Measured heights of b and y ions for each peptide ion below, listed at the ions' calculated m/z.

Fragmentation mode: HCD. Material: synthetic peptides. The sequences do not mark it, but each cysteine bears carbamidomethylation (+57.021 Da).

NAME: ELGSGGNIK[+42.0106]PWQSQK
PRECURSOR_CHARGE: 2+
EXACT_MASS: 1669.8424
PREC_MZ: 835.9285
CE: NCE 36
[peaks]
147.113 : 7 [y1]
243.134 : 5 [b2]
275.171 : 4 [y2]
300.155 : 2 [b3]
362.203 : 26 [y3]
472.253 : 11 [y7(2+)]
490.262 : 17 [y4]
615.273 : 3 [b7]
676.341 : 13 [y5]
728.357 : 1 [b8]
773.394 : 100 [y6]
943.500 : 22 [y7]
1056.584 : 4 [y8]
1170.627 : 1 [y9]
1227.648 : 1 [y10]
1284.670 : 2 [y11]

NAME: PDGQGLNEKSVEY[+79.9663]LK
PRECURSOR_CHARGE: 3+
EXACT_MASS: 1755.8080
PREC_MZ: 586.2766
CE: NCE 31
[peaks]
147.113 : 30 [y1]
213.087 : 33 [b2]
260.197 : 13 [y2]
270.108 : 10 [b3]
398.167 : 11 [b4]
455.188 : 5 [b5]
473.736 : 7 [y7(2+)]
503.227 : 16 [y3]
513.746 : 6 [b10(2+)]
568.273 : 16 [b6]
595.279 : 13 [y9(2+)]
632.269 : 21 [y4]
651.821 : 7 [y10(2+)]
680.331 : 41 [y11(2+)]
682.315 : 7 [b7]
731.338 : 22 [y5]
749.317 : 7 [b13(2+)]
772.871 : 74 [y13(2+)]
811.358 : 10 [b8]
818.370 : 73 [y6]
830.385 : 100 [y14(2+)]
939.453 : 3 [b9]
946.465 : 14 [y7]
1075.507 : 7 [y8]
1189.550 : 12 [y9]
1359.656 : 5 [y11]

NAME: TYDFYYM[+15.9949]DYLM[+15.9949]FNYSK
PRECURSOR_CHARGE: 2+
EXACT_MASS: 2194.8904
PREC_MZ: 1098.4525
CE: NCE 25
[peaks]
234.145 : 31 [y2]
265.118 : 25 [b2]
380.145 : 89 [b3]
397.208 : 24 [y3]
511.251 : 38 [y4]
527.214 : 34 [b4]
658.320 : 41 [y5]
690.277 : 29 [b5]
805.355 : 37 [y6]
835.349 : 39 [y12(2+)]
853.340 : 10 [b6]
908.883 : 28 [y13(2+)]
918.439 : 30 [y7]
966.397 : 8 [y14(2+)]
1081.502 : 22 [y8]
1196.529 : 41 [y9]
1343.565 : 63 [y10]
1506.628 : 100 [y11]
1669.691 : 49 [y12]

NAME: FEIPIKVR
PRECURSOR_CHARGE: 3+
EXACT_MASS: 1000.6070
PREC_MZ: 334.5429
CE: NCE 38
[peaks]
175.119 : 56 [y1]
274.187 : 30 [y2]
277.118 : 32 [b2]
306.713 : 19 [y5(2+)]
402.282 : 98 [y3]
515.366 : 72 [y4]
612.419 : 100 [y5]

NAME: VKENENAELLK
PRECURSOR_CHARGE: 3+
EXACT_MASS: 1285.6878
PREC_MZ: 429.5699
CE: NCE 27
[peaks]
147.113 : 76 [y1]
187.144 : 3 [y3(2+)]
228.171 : 17 [b2]
236.132 : 3 [b4(2+)]
260.197 : 59 [y2]
287.184 : 6 [y5(2+)]
300.653 : 9 [b5(2+)]
344.205 : 16 [y6(2+)]
357.213 : 7 [b3]
357.674 : 12 [b6(2+)]
373.281 : 86 [y3]
393.193 : 6 [b7(2+)]
457.714 : 2 [b8(2+)]
471.256 : 15 [b4]
502.324 : 80 [y4]
573.361 : 100 [y5]
594.317 : 98 [y10(2+)]
600.299 : 32 [b5]
687.404 : 59 [y6]
714.342 : 16 [b6]
785.379 : 11 [b7]
816.446 : 4 [y7]
914.421 : 6 [b8]
930.489 : 3 [y8]
1027.505 : 4 [b9]
1059.532 : 5 [y9]

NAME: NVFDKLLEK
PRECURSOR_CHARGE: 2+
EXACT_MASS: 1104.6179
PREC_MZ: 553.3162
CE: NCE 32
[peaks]
147.113 : 26 [y1]
214.119 : 53 [b2]
276.155 : 13 [y2]
361.187 : 7 [b3]
389.239 : 16 [y3]
446.761 : 37 [y7(2+)]
476.214 : 3 [b4]
496.295 : 24 [y8(2+)]
502.324 : 14 [y4]
604.309 : 2 [b5]
630.419 : 19 [y5]
717.393 : 6 [b6]
745.445 : 25 [y6]
830.477 : 4 [b7]
892.514 : 100 [y7]
959.520 : 2 [b8]
991.582 : 2 [y8]

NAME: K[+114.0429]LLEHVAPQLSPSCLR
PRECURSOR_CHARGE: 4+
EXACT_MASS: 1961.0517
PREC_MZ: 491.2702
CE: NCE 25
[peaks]
175.119 : 1 [y1]
316.663 : 30 [y5(2+)]
356.229 : 1 [b2]
360.179 : 6 [y6(2+)]
368.211 : 5 [b5(2+)]
377.549 : 5 [b9(3+)]
417.745 : 2 [b6(2+)]
444.254 : 12 [b11(3+)]
448.234 : 3 [y3]
453.264 : 11 [b7(2+)]
501.790 : 6 [b8(2+)]
535.266 : 10 [y4]
565.819 : 73 [b9(2+)]
622.362 : 28 [b10(2+)]
632.318 : 100 [y5]
665.878 : 4 [b11(2+)]
719.350 : 12 [y6]
735.415 : 1 [b5]
832.435 : 2 [y7]
834.483 : 2 [b6]
905.520 : 13 [b7]
1130.632 : 2 [b9]

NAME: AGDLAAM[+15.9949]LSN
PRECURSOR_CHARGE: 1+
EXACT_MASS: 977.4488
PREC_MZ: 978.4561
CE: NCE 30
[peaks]
133.061 : 11 [y1]
220.093 : 20 [y2]
244.093 : 33 [b3]
333.177 : 31 [y3]
357.177 : 33 [b4]
428.214 : 69 [b5]
480.212 : 55 [y4]
499.251 : 89 [b6]
551.249 : 22 [y5]
622.286 : 11 [y6]
646.286 : 100 [b7]
759.371 : 29 [b8]

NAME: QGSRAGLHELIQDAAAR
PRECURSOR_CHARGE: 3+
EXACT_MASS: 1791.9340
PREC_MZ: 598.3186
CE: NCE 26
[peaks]
388.230 : 22 [y4]
404.215 : 33 [b8(2+)]
468.736 : 89 [b9(2+)]
503.257 : 22 [y5]
525.278 : 100 [b10(2+)]
581.820 : 44 [b11(2+)]
631.316 : 67 [y6]
645.849 : 11 [b12(2+)]
670.363 : 11 [b7]
703.363 : 22 [b13(2+)]
744.400 : 56 [y7]
857.484 : 44 [y8]
986.527 : 22 [y9]

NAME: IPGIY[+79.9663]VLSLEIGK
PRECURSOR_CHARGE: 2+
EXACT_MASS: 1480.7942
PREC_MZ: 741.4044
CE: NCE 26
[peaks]
147.113 : 1 [y1]
204.134 : 6 [y2]
211.144 : 3 [b2]
268.166 : 3 [b3]
317.218 : 5 [y3]
381.250 : 2 [b4]
446.261 : 3 [y4]
559.345 : 2 [y5]
624.279 : 2 [b5]
636.336 : 5 [y11(2+)]
646.377 : 4 [y6]
684.862 : 100 [y12(2+)]
723.348 : 3 [b6]
759.461 : 2 [y7]
836.432 : 2 [b7]
858.529 : 2 [y8]
1101.559 : 7 [y9]
1165.590 : 5 [b10]
1271.665 : 9 [y11]
1278.675 : 2 [b11]

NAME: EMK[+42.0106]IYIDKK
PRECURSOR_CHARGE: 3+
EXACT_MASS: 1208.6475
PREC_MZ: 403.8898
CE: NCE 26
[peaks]
138.108 : 13 [y2(2+)]
147.113 : 17 [y1]
195.621 : 4 [y3(2+)]
252.163 : 16 [y4(2+)]
275.208 : 64 [y2]
333.695 : 39 [y5(2+)]
390.235 : 100 [y3]
431.196 : 17 [b3]
475.289 : 47 [y7(2+)]
503.319 : 79 [y4]
540.810 : 12 [y8(2+)]
544.280 : 6 [b4]
666.382 : 63 [y5]
707.343 : 2 [b5]
779.466 : 11 [y6]
949.572 : 1 [y7]